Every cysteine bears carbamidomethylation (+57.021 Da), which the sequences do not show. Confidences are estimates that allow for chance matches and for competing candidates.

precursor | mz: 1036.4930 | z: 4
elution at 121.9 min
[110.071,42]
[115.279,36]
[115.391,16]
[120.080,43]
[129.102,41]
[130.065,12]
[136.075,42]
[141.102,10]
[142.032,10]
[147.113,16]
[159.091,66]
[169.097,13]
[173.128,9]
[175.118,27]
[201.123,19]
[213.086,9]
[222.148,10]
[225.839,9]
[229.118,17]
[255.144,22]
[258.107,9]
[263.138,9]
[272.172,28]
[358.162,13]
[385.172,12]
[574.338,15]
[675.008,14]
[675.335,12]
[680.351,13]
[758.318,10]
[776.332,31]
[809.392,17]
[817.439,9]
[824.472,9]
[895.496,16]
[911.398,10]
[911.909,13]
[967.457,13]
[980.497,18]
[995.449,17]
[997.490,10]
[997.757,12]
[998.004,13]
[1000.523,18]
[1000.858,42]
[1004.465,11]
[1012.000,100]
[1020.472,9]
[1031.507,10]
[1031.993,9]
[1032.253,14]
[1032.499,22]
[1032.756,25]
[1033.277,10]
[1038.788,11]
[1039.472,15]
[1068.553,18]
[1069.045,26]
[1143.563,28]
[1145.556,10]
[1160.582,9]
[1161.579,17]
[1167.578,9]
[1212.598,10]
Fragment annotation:
110.071,imm. H
136.075,imm. Y
141.102,int PA-CO
159.091,imm. W
169.097,int PA
175.118,y1+
201.123,int VE-CO
213.086,int PD
229.118,int VE
255.144,y2-NH3+
272.172,y2+
385.172,int PASE
574.338,b5+
675.008,y19+++
817.439,b7+
824.472,y7+
895.496,y8+
911.398,b15++
980.497,b8+
995.449,b16-H2O++
1004.465,b16++
1012.000,y19++
1031.993,parent-H2O++++
1032.253,parent-NH3++++
1032.499,parent-NH3++++ isotope
1032.756,parent-NH3++++ 2nd isotope
1068.553,y20++
1143.563,b9+
1161.579,y21++
Best match: [-17.0265]-QVLLHWGYYPDSYDTWIPASEIEASVEDAPTPEKPR - 0.90
Monoisotopic mass: 4141.9585 Da | Intensity explained: 54% | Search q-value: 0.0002 | Source protein: SWI/SNF complex subunit SMARCC2 (SMARCC2, Q8TAQ2) | Location: 200-235 | Neutral mass: 4141.943 Da | Order not shown by the fragments: Q1-H5, W6-G7, P10-T15, P18-D28, P30-K34

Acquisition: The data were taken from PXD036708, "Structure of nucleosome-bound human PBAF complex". Sample species: Homo sapiens. The sample: strain: Expi293F; material: purified recombinant PBAF complex bound to acetylated nucleosome; treatment: DSS cross-linking with ADP-BeF3. Protease used: trypsin. Instrument and fragmentation method: Q Exactive, HCD.